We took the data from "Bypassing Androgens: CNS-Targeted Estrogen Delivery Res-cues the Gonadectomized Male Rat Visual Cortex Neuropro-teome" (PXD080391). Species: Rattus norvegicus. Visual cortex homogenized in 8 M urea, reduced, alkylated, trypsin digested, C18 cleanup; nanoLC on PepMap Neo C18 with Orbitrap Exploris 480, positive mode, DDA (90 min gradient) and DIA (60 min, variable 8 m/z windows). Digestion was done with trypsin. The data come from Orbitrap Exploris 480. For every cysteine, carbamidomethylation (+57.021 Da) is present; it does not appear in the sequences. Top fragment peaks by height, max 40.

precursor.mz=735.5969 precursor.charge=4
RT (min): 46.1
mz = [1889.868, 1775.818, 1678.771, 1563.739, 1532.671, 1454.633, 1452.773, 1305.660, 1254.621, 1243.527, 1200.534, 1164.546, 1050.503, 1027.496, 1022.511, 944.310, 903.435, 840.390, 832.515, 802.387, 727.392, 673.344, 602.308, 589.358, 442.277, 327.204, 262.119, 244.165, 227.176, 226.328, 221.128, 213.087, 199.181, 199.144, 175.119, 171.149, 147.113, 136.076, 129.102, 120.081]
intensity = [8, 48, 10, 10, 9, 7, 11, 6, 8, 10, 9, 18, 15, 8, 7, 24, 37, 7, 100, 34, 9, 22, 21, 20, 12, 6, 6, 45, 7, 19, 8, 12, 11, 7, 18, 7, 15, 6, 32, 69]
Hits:
  RVSVCAETFNPDEEEDNDPRVVHPK (almost certain, 99%)
Calculated monoisotopic mass: 2938.3515 Da | Explained intensity: 76% | Bond coverage: 13 of 24 | Protein match: cAMP-dependent protein kinase type II-alpha regulatory subunit (Prkar2a, P12368)
Fragment matches:
147.113 y1+
244.165 y2+
832.515 y7+
1305.660 y11+
1563.739 y13+
1678.771 y14+
1775.818 y15+
1889.868 y16+
442.277 b4+
602.308 b5+
673.344 b6+
802.387 b7+
903.435 b8+
1050.503 b9+
1164.546 b10+
129.102 y1-H2O+
120.081 b2-NH3++
1022.511 a9+
171.149 VV-CO internal
199.144 VV internal
213.087 PD internal
262.119 FN internal
589.358 PRVVH internal